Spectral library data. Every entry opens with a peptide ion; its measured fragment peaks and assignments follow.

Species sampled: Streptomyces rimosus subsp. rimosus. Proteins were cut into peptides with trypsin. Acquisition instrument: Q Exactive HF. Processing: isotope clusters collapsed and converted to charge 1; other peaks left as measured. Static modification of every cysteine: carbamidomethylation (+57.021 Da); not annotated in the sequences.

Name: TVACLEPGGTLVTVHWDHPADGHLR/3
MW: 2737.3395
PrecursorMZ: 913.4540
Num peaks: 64
201.124 13 b2
212.103 3 internal PGG
232.076 12 internal AC
246.127 5 internal CL-CO
254.150 5 b3-H2O
258.109 4
272.161 6 b3
274.123 4 internal CL
283.141 4
293.113 8
311.136 8
329.147 5
341.184 3
345.160 6 internal ACL
392.181 3
403.165 5 internal CLE
408.225 3
421.169 4
426.234 4 internal PGGTL
432.193 4 b4
446.205 4
474.201 10 internal ACLE
482.285 26 y4
488.284 8
492.205 3
525.305 5 internal PGGTLV
603.234 4
608.342 4
621.252 4
656.306 4 b6-H2O
720.325 4
765.402 18 y7
770.877 4 y13++
771.397 10
828.422 37
861.968 5
862.482 5
902.460 32 y8
943.450 20
1017.489 8 y9
1024.021 5 y19-H2O++
1106.514 47
1163.588 8
1203.568 8 y10
1205.582 30
1234.605 3
1300.646 5
1316.617 3
1334.625 17
1340.627 27 y11
1439.698 7 y12
1497.690 13
1540.744 15 y13
1583.760 8
1639.809 9 y14
1752.900 4 y15
1910.971 4 y17
1967.983 6 y18
2048.026 10 y19-NH3
2065.039 100 y19
2176.066 15 y20-H2O
2194.083 11 y20
2307.170 9 y21
2538.243 8 y23
Estimated confidence: 99%

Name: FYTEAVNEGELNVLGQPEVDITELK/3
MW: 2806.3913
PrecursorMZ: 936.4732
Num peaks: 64
227.103 7 internal PE
228.135 8 internal LN
231.098 3 internal TE
260.197 5 y2
270.109 4
283.145 12 a2
299.172 5 internal LGQ
302.135 4 internal TEA
311.141 7 b2
326.171 5 internal PEV
365.182 3
367.162 13
412.188 4 b3
430.156 4 internal NEGE
441.198 13 internal PEVD
490.288 11 y4
543.240 3
554.285 5 internal PEVDI
594.258 5 b5-H2O
603.372 8 y5
612.266 6 b5
657.283 7
693.325 7 b6-H2O
711.337 11 b6
718.399 11 y6
739.336 5
756.356 7
784.372 7
817.469 10 y7
848.431 3
897.457 5
926.455 4
932.432 3
946.513 6 y8
951.420 3
954.416 7 b8
1025.552 3 y9-H2O
1040.485 4
1043.563 100 y9
1076.543 3
1123.471 5 b10-NH3
1140.486 11 b10
1153.619 4 y10-H2O
1154.600 7 y10-NH3
1156.553 5
1211.621 5 y11-NH3
1228.646 40 y11
1253.572 5 b11
1261.619 15
1316.728 19
1318.751 3
1341.729 17 y12
1349.594 4 b12-H2O
1367.614 8 b12
1374.704 11
1453.779 4
1466.686 5 b13
1517.818 9
1645.855 4
1854.981 4
1870.995 6
2267.131 18
2536.232 9
2634.288 25
Estimated confidence: 99%

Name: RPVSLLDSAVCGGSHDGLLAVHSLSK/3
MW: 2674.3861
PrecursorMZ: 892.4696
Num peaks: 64
185.165 2
209.140 2
213.160 3
234.145 2 y2
237.135 2 b2-NH3
340.162 2
347.230 2 y3
382.188 1
434.261 5 y4
499.216 2
553.299 1
571.320 5 y5
613.256 2
670.390 2 y6
721.389 14
741.432 2 y7
781.460 6 b7
834.472 3
854.519 2
854.908 3 b17++
855.392 2
939.526 6 b9
962.529 2
1024.622 5 y10
1038.597 6 b10
1129.547 6
1139.642 4 y11
1140.631 2
1172.671 10
1198.624 2 b11
1205.585 3
1276.703 4 y12
1312.669 2 b13
1344.725 4
1381.692 1 b14-H2O
1399.697 3 b14
1445.764 4
1477.777 2 y15
1508.764 2 a15
1518.746 2 b15-H2O
1536.764 3 b15
1633.771 2 b16-H2O
1637.804 5 y16
1651.790 9 b16
1670.878 3
1765.895 2
1793.892 4 a18
1821.887 7 b18
1894.940 3 y19
1934.976 8 b19
1987.999 2 b20-H2O
2006.014 14 b20
2105.086 13 b21
2242.142 8 b22
2301.174 2 a23
2311.162 10 b23-H2O
2329.175 8 b23
2424.248 4 b24-H2O
2439.148 2
2511.277 4 b25-H2O
2529.291 4 b25
2616.335 2
2657.384 20
2675.398 100 p
Estimated confidence: 99%